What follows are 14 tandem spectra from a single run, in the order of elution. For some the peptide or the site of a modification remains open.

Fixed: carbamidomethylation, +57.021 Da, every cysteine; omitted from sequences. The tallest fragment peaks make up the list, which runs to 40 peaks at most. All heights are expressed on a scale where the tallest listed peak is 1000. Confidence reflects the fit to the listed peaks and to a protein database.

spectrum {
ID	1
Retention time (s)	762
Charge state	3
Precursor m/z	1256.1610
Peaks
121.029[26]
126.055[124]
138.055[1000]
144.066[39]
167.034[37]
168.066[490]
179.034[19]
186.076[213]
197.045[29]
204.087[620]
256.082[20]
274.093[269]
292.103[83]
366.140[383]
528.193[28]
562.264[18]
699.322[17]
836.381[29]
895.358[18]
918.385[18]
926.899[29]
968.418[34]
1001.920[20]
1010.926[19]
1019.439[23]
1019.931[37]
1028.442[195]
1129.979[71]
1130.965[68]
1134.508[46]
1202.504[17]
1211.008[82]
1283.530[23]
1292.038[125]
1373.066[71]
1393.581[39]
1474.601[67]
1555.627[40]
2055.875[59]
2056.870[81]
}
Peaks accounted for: 138.055 is ox HexNAc fragment; 144.066 is ox HexNAc fragment; 168.066 is ox HexNAc-2H2O; 186.076 is ox HexNAc-H2O; 204.087 is ox HexNAc; 274.093 is ox NeuAc-H2O; 292.103 is ox NeuAc; 366.140 is ox HexHexNAc; 528.193 is ox Hex2HexNAc; 562.264 is y4; 699.322 is y5; 836.381 is y6; 926.899 is Y0^2; 1028.442 is Y1^2; 1129.979 is Y2^2; 1134.508 is y9; 1211.008 is Y3^2; 1292.038 is Y4^2; 1373.066 is Y5^2; 1393.581 is y12; 2055.875 is Y1; 2056.870 is Y1 13C
Interpretation: AHN(+1913.68)HSGDSPNHHHDYK
ID confidence: good, 90%

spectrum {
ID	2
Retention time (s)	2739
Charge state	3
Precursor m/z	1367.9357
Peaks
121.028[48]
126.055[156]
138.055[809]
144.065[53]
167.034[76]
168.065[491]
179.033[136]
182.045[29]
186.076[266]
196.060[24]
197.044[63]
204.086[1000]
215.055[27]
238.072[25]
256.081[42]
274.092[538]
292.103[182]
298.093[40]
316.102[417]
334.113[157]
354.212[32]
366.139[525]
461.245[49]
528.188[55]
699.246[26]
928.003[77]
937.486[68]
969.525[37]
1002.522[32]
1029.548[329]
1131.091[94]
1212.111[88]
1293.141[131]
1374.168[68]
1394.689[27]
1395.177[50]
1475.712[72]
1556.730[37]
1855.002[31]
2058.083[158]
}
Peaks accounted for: -
Interpretation: unidentified

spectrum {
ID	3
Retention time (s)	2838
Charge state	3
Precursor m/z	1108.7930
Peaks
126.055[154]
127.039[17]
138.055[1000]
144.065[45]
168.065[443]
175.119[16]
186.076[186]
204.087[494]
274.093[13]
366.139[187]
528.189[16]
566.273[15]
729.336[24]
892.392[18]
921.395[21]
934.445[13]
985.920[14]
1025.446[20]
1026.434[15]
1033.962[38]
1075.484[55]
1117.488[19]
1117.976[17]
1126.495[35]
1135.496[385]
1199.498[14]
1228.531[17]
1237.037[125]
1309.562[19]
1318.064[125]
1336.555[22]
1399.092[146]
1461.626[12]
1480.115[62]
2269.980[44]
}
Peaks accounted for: 138.055 is ox HexNAc fragment; 144.065 is ox HexNAc fragment; 168.065 is ox HexNAc-2H2O; 175.119 is y1; 186.076 is ox HexNAc-H2O; 204.087 is ox HexNAc; 366.139 is ox HexHexNAc; 528.189 is ox Hex2HexNAc; 566.273 is b4; 729.336 is b5; 892.392 is b6; 1033.962 is Y0^2; 1135.496 is Y1^2; 1199.498 is b8; 1237.037 is Y2^2; 1318.064 is Y3^2; 1336.555 is b9; 1399.092 is Y4^2; 1480.115 is Y5^2; 2269.980 is Y1
Interpretation: WLEHYYCFHGHN(+1257.45)FTR
ID confidence: good, 90%

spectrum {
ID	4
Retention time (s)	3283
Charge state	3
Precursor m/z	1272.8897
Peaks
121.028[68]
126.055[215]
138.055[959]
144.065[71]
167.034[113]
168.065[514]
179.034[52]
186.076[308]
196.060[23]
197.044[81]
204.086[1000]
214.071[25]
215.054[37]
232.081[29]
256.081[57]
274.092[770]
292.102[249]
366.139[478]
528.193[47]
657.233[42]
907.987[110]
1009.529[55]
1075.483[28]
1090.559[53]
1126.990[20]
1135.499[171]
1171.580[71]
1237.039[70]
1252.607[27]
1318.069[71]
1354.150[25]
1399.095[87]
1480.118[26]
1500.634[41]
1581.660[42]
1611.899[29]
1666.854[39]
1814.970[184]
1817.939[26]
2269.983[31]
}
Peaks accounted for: -
Interpretation: none found

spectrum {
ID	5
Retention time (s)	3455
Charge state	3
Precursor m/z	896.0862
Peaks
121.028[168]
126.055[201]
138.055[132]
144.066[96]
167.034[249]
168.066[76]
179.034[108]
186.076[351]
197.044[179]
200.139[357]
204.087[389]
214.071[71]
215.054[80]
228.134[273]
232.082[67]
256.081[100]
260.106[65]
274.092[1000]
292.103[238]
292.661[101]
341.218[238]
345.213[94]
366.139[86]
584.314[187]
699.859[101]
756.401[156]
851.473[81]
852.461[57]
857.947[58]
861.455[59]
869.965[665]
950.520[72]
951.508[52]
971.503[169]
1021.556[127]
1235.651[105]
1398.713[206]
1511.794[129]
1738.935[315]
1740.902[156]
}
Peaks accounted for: 138.055 is ox HexNAc fragment; 144.066 is ox HexNAc fragment; 168.066 is ox HexNAc-2H2O; 186.076 is ox HexNAc-H2O; 200.139 is a2; 204.087 is ox HexNAc; 228.134 is b2; 274.092 is ox NeuAc-H2O; 292.103 is ox NeuAc; 341.218 is b3; 345.213 is y3; 366.139 is ox HexHexNAc; 699.859 is y13^2; 756.401 is y14^2; 869.965 is Y0^2; 950.520 is y9; 971.503 is Y1^2; 1021.556 is y10; 1235.651 is y12; 1398.713 is y13; 1511.794 is y14; 1738.935 is Y0
Interpretation: NLLYDVASTTKSTPTK + O-linked sugar of composition HexNAc1Hex1NeuAc2 (+947.323 Da) (site open)
ID confidence: good, 90%

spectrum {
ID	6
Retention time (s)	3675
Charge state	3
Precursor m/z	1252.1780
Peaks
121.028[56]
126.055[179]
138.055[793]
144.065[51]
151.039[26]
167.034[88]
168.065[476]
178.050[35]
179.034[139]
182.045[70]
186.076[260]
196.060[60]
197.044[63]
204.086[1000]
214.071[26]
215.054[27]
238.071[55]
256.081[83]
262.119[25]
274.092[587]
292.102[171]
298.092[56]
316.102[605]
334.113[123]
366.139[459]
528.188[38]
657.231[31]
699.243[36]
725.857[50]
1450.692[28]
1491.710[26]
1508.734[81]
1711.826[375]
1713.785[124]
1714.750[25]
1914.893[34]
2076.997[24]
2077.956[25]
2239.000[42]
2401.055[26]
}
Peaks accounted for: -
Interpretation: not identified

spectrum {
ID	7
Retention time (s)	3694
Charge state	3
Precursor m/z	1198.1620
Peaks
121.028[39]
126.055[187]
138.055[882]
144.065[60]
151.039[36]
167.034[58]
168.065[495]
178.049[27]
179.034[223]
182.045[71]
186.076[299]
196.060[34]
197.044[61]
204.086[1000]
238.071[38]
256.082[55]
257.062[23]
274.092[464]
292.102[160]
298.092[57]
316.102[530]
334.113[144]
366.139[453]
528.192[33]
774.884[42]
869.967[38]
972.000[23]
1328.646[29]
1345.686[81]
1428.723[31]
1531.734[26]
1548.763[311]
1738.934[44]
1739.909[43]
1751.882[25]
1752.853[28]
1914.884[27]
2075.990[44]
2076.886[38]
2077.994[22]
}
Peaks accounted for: -
Interpretation: unassigned

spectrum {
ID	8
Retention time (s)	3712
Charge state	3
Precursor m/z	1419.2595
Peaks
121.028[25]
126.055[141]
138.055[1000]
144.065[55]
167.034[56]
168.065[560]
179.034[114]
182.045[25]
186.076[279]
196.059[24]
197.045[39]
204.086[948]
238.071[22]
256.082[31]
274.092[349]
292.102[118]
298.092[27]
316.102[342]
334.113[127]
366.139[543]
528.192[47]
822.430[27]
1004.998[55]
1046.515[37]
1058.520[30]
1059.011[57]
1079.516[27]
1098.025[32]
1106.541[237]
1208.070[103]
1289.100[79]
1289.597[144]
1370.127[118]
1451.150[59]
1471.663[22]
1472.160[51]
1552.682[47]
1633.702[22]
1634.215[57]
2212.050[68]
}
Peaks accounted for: -
Interpretation: not identified

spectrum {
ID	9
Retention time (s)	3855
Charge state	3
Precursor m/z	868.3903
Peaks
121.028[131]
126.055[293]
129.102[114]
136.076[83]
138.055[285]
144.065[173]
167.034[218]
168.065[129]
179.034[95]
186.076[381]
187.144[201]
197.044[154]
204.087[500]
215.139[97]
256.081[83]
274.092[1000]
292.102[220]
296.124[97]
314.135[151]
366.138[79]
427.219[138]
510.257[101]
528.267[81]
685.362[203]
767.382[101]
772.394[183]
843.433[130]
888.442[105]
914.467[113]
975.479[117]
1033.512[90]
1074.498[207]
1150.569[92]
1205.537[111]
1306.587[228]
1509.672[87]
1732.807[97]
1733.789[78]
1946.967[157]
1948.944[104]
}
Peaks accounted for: -
Interpretation: unidentified

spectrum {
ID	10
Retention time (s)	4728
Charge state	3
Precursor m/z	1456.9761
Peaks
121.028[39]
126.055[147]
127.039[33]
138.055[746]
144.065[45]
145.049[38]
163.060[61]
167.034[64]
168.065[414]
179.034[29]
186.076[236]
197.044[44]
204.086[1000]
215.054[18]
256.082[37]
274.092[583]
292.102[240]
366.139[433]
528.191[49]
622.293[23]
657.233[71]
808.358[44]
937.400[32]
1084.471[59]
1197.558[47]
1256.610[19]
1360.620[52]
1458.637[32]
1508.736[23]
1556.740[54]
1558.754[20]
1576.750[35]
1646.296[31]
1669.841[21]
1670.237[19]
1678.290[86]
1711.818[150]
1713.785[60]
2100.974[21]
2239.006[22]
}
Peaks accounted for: 138.055 is ox HexNAc fragment; 144.065 is ox HexNAc fragment; 168.065 is ox HexNAc-2H2O; 186.076 is ox HexNAc-H2O; 204.086 is ox HexNAc; 366.139 is ox HexHexNAc; 528.191 is ox Hex2HexNAc; 622.293 is y5; 808.358 is y7; 937.400 is y8; 1084.471 is y9; 1197.558 is y10; 1360.620 is y11; 1556.740 is y13; 1576.750 is Y0^2; 1678.290 is Y1^2
Interpretation: VKAVYYNNTPIADM(+15.99)PVYLFEGESWSSR plus an N-glycan near 1216 Da; its composition is open
ID confidence: good, 90%

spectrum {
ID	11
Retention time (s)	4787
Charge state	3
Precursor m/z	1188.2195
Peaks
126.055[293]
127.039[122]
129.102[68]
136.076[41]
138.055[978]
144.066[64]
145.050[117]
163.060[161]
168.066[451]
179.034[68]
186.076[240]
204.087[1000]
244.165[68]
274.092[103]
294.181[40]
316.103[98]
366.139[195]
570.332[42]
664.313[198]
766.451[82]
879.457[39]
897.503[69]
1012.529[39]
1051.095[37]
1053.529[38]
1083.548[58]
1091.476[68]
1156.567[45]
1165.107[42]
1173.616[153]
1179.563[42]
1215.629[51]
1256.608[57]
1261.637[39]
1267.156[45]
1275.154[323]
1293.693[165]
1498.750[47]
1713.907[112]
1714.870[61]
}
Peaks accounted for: 129.102 is y1-H2O; 136.076 is Imm-Y; 138.055 is ox HexNAc fragment; 144.066 is ox HexNAc fragment; 168.066 is ox HexNAc-2H2O; 186.076 is ox HexNAc-H2O; 204.087 is ox HexNAc; 294.181 is y2; 366.139 is ox HexHexNAc; 570.332 is y4; 766.451 is y6; 897.503 is y7; 1012.529 is y8; 1053.529 is b9; 1083.548 is y9; 1173.616 is Y0^2; 1275.154 is Y1^2; 1293.693 is y11
Interpretation: VKAVYYNNTPIADMPVYLFK plus an N-glycan near 1216 Da; its composition is open
ID confidence: good, 90%

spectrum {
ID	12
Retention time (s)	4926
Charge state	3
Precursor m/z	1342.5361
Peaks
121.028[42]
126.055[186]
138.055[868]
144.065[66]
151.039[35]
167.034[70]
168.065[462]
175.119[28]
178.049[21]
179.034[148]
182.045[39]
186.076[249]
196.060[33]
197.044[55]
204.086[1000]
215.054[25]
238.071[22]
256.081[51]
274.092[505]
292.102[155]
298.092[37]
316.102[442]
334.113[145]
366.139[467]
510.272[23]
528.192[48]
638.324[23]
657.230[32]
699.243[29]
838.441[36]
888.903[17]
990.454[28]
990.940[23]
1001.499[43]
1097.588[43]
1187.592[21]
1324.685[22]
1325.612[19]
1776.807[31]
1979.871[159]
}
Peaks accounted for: 138.055 is ox HexNAc fragment; 144.065 is ox HexNAc fragment; 168.065 is ox HexNAc-2H2O; 175.119 is y1; 186.076 is ox HexNAc-H2O; 204.086 is ox HexNAc; 274.092 is ox NeuAc-H2O; 292.102 is ox NeuAc; 366.139 is ox HexHexNAc; 510.272 is y4; 528.192 is ox Hex2HexNAc; 638.324 is y5; 657.230 is ox HexHexNAcNeuAc; 838.441 is y7; 888.903 is Y0^2; 990.454 is Y1^2; 1001.499 is y8; 1187.592 is y10; 1776.807 is Y0; 1979.871 is Y1
Interpretation: SENGSDSVYSLQFTSR plus an N-glycan near 2247 Da; its composition is open, taking the precursor as the M+2 isotope peak
ID confidence: good, 90%

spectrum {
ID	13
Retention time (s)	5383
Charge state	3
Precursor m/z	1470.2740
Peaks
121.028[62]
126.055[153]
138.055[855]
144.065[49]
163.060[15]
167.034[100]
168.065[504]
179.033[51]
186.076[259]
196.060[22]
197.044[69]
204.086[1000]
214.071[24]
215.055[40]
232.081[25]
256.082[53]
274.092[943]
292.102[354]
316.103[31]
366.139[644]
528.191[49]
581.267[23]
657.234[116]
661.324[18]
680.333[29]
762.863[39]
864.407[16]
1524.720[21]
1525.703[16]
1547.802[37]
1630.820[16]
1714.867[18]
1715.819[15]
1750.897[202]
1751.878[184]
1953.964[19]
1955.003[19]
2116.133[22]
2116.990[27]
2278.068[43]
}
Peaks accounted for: 138.055 is ox HexNAc fragment; 144.065 is ox HexNAc fragment; 168.065 is ox HexNAc-2H2O; 186.076 is ox HexNAc-H2O; 204.086 is ox HexNAc; 274.092 is ox NeuAc-H2O; 292.102 is ox NeuAc; 366.139 is ox HexHexNAc; 528.191 is ox Hex2HexNAc; 581.267 is y4; 657.234 is ox HexHexNAcNeuAc; 661.324 is y11^2; 680.333 is y5; 1547.802 is Y0; 1750.897 is Y1; 1953.964 is Y2; 2278.068 is Y4
Interpretation: LLPDN(+2861.00)TTIVYNER
ID confidence: good, 90%

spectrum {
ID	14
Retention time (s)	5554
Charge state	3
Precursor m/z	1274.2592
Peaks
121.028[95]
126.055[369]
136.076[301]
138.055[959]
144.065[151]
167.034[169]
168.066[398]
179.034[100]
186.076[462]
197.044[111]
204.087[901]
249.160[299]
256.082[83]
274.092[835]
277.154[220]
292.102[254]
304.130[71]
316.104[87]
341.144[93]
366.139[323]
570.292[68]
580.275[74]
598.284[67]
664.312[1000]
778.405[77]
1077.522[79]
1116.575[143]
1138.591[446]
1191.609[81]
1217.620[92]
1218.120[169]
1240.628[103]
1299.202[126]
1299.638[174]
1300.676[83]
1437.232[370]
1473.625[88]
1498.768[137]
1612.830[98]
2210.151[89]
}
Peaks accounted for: -
Interpretation: none found

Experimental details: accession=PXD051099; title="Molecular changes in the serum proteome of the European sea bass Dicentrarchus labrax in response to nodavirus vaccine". Species: Dicentrarchus labrax. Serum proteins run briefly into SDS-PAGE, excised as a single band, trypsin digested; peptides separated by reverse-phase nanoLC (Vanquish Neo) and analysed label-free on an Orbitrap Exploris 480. Digested with trypsin. Run on Orbitrap Exploris 480.